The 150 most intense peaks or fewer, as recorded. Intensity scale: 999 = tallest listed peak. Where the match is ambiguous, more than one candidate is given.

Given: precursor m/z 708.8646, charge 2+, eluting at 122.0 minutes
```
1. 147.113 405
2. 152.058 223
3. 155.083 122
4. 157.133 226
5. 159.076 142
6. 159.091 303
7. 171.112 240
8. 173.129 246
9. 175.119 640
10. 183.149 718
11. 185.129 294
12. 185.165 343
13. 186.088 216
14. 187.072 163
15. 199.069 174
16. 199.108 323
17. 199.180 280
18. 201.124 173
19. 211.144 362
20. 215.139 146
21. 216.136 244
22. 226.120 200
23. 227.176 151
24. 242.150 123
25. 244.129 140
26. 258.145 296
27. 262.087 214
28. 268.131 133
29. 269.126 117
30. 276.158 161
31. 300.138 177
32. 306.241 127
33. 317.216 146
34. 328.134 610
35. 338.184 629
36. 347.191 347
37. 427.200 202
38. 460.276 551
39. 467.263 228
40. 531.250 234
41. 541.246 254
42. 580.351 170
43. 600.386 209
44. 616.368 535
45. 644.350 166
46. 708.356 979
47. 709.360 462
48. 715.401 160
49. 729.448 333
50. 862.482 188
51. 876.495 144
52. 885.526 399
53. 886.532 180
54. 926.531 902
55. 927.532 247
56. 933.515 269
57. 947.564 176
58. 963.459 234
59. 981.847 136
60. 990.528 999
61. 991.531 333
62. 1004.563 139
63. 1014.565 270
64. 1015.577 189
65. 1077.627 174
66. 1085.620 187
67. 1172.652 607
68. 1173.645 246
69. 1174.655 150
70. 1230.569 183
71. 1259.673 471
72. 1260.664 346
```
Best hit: C(+39.99)ALVGGM(+15.99)LGVLAEK
Probability: 70%
Alternatives: none close
Measured neutral mass: 1415.715 Da
Ions assigned: 147.113 is y1, 258.145 is y2-H2O, 262.087 is int. GGM(+15.99), 276.158 is y2, 300.138 is a3, 328.134 is b3, 347.191 is y3, 427.200 is b4, 460.276 is y4, 467.263 is y9 2+, 541.246 is b6, 616.368 is y6, 729.448 is y7, 876.495 is y8, 926.531 is y10-CH4SO, 927.532 is y10-CH4SO iso1, 933.515 is y9, 990.528 is y10, 991.531 is y10 iso1

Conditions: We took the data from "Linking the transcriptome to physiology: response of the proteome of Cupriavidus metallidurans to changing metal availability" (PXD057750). The sample analysed here came from Cupriavidus metallidurans CH34. Cupriavidus metallidurans CH34 and its plasmid-free derivative AE104 were challenged with a toxic metal mix or starved of metals with EDTA and compared with untreated controls. Label-free bottom-up proteomics measured the proteome changes after 3 hours (1.5 cell duplications), in soluble and membrane fractions. Sample conditions: medium: Tris-buffered mineral salt medium with sodium gluconate. Digestion enzyme: trypsin. The spectra come from Orbitrap Exploris 480, and fragmentation was by HCD.